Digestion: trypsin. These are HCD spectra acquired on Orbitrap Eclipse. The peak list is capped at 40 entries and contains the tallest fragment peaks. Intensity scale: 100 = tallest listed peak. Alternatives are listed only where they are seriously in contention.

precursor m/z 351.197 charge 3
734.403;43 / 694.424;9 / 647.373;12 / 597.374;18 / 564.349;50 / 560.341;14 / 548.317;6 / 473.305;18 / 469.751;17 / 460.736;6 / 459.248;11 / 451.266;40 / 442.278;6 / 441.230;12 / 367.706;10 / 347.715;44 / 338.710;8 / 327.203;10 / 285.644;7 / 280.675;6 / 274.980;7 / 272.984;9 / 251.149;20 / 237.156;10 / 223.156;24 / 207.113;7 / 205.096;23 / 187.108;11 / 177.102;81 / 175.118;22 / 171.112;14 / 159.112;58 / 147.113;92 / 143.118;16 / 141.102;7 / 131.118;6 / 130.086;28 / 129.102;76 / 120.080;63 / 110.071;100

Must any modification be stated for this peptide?
No, none.

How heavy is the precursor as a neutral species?
M = (m/z − 1.00728) × 3 = 1050.569 Da.

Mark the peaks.
147.113 → y1+
473.305 → y4+
237.156 → y4++
560.341 → y5+
280.675 → y5++
647.373 → y6+
734.403 → y7+
367.706 → y7++
469.751 → y9++
171.112 → b2+
129.102 → y1-H2O+
130.086 → y1-NH3+
143.118 → a2+
327.203 → PTK internal
120.080 → immonium F

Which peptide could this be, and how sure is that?
LGFSSSPTKK
Posterior probability: 0.99
Alternative assignments: none found

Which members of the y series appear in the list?
y1, y4, y5, y6, y7 and y9.

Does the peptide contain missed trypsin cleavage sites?
1, after K9.

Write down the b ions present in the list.
b2.